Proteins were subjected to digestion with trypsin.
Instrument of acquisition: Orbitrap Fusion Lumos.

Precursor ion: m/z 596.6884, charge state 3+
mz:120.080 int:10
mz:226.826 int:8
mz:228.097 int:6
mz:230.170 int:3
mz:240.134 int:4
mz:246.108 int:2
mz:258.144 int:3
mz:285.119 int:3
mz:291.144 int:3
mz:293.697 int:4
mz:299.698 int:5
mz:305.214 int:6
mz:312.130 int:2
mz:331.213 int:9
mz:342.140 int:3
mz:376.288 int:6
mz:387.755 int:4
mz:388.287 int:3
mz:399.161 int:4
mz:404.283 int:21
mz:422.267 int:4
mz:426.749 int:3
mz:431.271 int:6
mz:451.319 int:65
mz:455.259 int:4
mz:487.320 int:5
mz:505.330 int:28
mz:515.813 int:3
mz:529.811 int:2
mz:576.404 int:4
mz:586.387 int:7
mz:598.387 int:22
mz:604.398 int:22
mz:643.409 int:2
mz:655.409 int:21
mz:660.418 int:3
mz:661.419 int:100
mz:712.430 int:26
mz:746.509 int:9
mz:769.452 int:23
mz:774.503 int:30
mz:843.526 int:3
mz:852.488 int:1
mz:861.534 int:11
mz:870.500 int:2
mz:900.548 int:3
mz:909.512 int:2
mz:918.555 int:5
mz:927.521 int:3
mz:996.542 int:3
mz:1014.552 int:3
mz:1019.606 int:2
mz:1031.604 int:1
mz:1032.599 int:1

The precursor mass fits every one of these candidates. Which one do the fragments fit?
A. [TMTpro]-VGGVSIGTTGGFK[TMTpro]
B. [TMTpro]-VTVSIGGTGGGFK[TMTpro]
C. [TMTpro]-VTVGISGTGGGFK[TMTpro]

Best fit: C

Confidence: very strong, 99%
Identified fragments: 120.080: imm(F) | 228.097: internal SGT-H2O | 240.134: internal TVG-H2O | 246.108: internal SGT | 258.144: internal TVG | 299.698: y2++ | 305.214: tag ion | 376.288: a1 | 404.283: b1 | 426.749: y6-H2O++ | 451.319: y1 | 455.259: y7-H2O++ | 487.320: b2-H2O | 505.330: b2 | 576.404: a3 | 586.387: b3-H2O | 598.387: y2 | 604.398: b3 | 643.409: b4-H2O | 655.409: y3 | 661.419: b4 | 712.430: y4 | 746.509: a5 | 769.452: y5 | 774.503: b5 | 843.526: b6-H2O | 852.488: y6-H2O | 861.534: b6 | 870.500: y6 | 900.548: b7-H2O | 909.512: y7-H2O | 918.555: b7 | 927.521: y7 | 996.542: y8-H2O | 1014.552: y8 | 1019.606: b8